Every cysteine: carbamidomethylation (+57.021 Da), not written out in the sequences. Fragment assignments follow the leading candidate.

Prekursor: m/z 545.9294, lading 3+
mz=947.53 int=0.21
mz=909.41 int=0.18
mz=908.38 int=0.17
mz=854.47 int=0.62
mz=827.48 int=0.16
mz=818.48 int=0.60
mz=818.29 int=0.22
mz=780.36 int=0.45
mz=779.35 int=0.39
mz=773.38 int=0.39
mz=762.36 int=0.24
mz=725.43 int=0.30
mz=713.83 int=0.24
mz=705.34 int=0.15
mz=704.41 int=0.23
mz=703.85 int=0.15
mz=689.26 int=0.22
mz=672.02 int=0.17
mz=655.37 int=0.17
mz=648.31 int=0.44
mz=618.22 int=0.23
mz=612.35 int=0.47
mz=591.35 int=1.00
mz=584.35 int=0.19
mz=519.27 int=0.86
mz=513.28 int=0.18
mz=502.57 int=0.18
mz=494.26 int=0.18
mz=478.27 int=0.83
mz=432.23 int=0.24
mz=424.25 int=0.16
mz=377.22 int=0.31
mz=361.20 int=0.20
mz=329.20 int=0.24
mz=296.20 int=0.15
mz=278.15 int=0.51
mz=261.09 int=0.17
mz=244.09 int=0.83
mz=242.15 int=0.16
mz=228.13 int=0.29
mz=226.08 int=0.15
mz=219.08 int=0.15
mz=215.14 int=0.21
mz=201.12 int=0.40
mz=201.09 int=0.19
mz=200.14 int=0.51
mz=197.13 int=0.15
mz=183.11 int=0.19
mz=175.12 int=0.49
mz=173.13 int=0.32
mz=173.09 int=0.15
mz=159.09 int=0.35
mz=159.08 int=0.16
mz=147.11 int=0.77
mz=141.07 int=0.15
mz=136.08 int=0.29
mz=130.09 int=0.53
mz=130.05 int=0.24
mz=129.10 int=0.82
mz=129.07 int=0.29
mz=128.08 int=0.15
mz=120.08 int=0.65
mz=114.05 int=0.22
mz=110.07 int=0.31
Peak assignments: 591.35 y5 | 478.27 y4 | 244.09 b3 | 129.10 y1-18 | 147.11 y1 | 818.48 y7 | 130.09 y1-17 | 278.15 y2 | 377.22 y3 | 129.07 b2 | 618.22 b6 | 689.26 b7 | 818.29 b8 | 947.53 y8 | 226.08 b3-18
Peptide matches: {"AGDMENAENILTVMK": "firm, 99%"}
Modifications: none
Chemical formula: C67H114N18O25S2
Monoisotopic mass: 1634.7644 Da
Mass error: +1.2 ppm
Intensity explained: 36%
Cleavages seen: 10 of 14
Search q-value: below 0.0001
Protein's organism: Mus musculus
Likely co-fragmented peptide: NLREVLEMESAWR [z=3] - 175.12 y1 | 228.13 b2 | 361.20 y2 | 513.28 b4 | 519.27 y4 | 612.35 b5 | 648.31 y5 | 725.43 b6 | 779.35 y6 | 854.47 b7

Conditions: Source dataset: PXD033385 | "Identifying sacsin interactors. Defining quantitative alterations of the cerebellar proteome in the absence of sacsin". Species in the dataset: Homo sapiens and Mus musculus. The sample: strain: C57BL/6; material: cerebellum; genotype: wild type; extract: whole tissue lysate (8 M urea); method: Orbitrap Exploris 480. Cleaved with trypsin. Fragmentation: HCD.